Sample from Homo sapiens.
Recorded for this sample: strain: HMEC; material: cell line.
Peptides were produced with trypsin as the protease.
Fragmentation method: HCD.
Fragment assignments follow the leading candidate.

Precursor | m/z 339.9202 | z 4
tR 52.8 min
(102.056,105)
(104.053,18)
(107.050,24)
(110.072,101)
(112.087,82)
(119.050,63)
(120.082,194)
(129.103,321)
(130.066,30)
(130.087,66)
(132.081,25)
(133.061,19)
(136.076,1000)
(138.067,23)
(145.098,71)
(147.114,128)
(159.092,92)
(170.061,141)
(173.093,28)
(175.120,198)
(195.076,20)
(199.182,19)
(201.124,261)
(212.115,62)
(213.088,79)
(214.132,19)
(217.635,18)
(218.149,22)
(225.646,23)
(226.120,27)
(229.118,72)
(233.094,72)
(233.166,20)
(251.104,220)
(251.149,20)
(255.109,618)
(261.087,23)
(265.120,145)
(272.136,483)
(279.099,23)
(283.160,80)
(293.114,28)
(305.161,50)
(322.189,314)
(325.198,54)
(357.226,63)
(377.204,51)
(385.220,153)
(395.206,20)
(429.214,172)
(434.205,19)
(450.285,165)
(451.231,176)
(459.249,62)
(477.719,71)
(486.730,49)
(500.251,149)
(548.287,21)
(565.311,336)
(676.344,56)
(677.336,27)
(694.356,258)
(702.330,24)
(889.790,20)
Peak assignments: y1 = 175.120 | y2 = 322.189 | y3 = 450.285 | y3^2+ = 225.646 | y4 = 565.311 | y4^2+ = 283.160 | y5 = 694.356 | y6^2+ = 429.214 | y7^2+ = 486.730 | b2 = 272.136 | b3 = 385.220 | b4 = 500.251 | y2-NH3 = 305.161 | y4-NH3 = 548.287 | y5-H2O = 676.344 | y7-H2O^2+ = 477.719 | b2-NH3 = 255.109 | a3 = 357.226 | internal-LD-CO = 201.124 | internal-LD = 229.118 | internal-DY-CO = 251.104 | internal-YE-CO = 265.120 | internal-DY = 279.099 | internal-YE = 293.114 | imm. E = 102.056 | imm. R-NH3 = 112.087 | imm. F = 120.082 | imm. Y = 136.076
Call: DRLDYEDKFR
ID confidence: near certain
Next best: none
Modifications: none
Molecular formula: C59H89N17O20
Calculated monoisotopic mass: 1355.6470 Da
Precursor mass error: +3.5 ppm
Matched intensity: 73%
Measured neutral mass: 1355.652 Da
Residues whose order the peaks leave open: D1-R2